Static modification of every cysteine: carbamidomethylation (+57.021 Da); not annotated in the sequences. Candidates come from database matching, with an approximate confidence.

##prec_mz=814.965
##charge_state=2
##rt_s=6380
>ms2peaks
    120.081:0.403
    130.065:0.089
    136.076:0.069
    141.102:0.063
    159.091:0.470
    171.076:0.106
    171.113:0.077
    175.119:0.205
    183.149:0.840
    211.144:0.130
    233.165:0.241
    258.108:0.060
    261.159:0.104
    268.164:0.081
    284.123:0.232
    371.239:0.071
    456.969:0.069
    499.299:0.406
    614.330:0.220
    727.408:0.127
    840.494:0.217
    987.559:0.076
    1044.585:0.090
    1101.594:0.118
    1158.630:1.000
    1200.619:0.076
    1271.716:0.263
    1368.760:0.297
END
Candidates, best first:
#1 LFPLGGGFLIDGAPVR (near certain, 99%)
Modifications: none
Formula: C78H121N19O19
Calculated mass: 1627.9086 Da
Backbone bonds with an ion: 12 of 15
Residues the ladder does not order: L1-F2, G12-A13, P14-V15
Labelled peaks:
- 120.081: F immonium
- 171.113: LG internal
- 175.119: y1
- 183.149: PL-CO internal
- 211.144: PL internal
- 233.165: a2
- 261.159: b2
- 268.164: PLG internal
- 371.239: y3
- 499.299: y5
- 614.330: y6
- 727.408: y7
- 840.494: y8
- 987.559: y9
- 1044.585: y10
- 1101.594: y11
- 1158.630: y12
- 1271.716: y13
- 1368.760: y14

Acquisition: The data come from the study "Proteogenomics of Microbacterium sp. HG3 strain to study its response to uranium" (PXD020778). Sample origin: Microbacterium sp. Experimental condition: strain: HG3. The proteins underwent trypsin digestion. Measurements were performed with Q Exactive HF as the instrument.